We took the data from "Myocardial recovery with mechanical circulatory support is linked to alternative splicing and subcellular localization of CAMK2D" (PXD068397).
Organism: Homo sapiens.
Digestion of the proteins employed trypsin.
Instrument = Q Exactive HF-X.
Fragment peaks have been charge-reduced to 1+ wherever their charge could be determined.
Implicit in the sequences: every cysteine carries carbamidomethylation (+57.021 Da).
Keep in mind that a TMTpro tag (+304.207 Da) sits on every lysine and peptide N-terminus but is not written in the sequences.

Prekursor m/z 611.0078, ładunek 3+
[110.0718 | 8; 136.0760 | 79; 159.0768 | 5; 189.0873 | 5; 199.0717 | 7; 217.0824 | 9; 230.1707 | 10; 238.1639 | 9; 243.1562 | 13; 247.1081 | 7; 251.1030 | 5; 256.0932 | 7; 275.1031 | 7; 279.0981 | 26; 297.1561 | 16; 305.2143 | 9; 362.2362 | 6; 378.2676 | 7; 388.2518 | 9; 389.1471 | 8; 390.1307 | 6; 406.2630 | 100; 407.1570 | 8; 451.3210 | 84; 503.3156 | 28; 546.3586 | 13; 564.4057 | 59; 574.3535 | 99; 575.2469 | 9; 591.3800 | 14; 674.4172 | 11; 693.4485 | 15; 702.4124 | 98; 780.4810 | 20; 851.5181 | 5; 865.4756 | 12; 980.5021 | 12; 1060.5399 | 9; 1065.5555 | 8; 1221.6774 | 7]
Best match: TPAQYDASELK, secure
Elemental formula: C69[13C]14H133N15[15N]4O26
Calculated mass: 1830.0020 Da
Precursor error: -0.2 ppm
Order not shown by the fragments: none
Labelled peaks: 406.2630 -> b(1) | 574.3535 -> b(3) | 702.4124 -> b(4) | 451.3210 -> y(1) | 136.0760 -> Y immonium | 564.4057 -> y(2) | 503.3156 -> b(2) | 279.0981 -> internal YD | 780.4810 -> y(4) | 297.1561 -> internal PAQ | 693.4485 -> y(3) | 546.3586 -> a(3) | 865.4756 -> b(5) | 980.5021 -> b(6) | 674.4172 -> a(4) | 575.2469 -> internal PAQYD | 217.0824 -> internal SE | 305.2143 -> tag ion | 407.1570 -> internal QYD | 378.2676 -> a(1) | 199.0717 -> internal SE-H2O | 251.1030 -> internal YD-CO | 851.5181 -> y(5) | 159.0768 -> internal AS | 189.0873 -> internal SE-CO